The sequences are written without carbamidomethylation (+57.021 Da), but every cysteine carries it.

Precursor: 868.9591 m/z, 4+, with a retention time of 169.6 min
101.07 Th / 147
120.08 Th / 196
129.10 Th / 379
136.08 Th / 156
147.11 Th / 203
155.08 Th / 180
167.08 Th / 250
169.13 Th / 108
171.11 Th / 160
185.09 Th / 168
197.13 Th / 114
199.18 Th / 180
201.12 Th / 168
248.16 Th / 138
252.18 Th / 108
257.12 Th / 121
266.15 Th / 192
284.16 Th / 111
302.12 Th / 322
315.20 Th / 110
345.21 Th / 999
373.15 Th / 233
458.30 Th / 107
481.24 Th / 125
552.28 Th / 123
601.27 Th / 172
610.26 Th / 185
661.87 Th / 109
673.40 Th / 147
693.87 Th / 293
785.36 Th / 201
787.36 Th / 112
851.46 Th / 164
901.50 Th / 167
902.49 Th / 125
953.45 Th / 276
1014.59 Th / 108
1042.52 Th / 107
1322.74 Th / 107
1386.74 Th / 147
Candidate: AGSKPPSCPAPGPTGAASIVPSVPGM[Oxidation]ALDLSQIPTK
How sure: 90%
Mods: oxidation on M26
Elemental formula: C151H250N40O49S2
Precursor mass error: +9.5 ppm
Share of listed intensity explained: 78%
Bonds covered: 10 of 35
Precursor neutral mass: 3471.807 Da
Order taken from the database: A1-C8, P9-A10, P11-V23, P24-A27, D29-L30, S31-Q32
Assigned peaks:
y1+	147.11
y2+	248.16
y3+	345.21
y4+	458.30
y6+	673.40
y8+	901.50
y9+	1014.59
y13+	1386.74
y13++	693.87
b8+	785.36
b10+	953.45
y1-H2O+	129.10
y13-CH4SO+	1322.74
y13-CH4SO++	661.87
a2+	101.07
int(PG)	155.08
int(PS-H2O)	167.08
int(VP-CO)	169.13
int(PS)	185.09
int(VP)	197.13
int(SI)	201.12
int(PAP)	266.15
int(VPS)	284.16
int(PGM[Oxidation])	302.12
int(PGM[Oxidation]A)	373.15
int(PGPTGA)	481.24
int(PGM[Oxidation]ALD)	601.27
int(PPSCPA)	610.26

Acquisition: Sample source (organism): Homo sapiens. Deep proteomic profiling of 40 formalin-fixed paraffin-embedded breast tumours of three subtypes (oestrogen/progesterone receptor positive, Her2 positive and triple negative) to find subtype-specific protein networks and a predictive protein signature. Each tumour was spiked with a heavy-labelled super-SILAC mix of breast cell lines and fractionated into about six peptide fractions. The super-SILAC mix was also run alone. Sample conditions: material: breast tumour tissue (FFPE) spiked with super-SILAC mix. The peptides result from digestion with trypsin. The peptide ions were fragmented by HCD.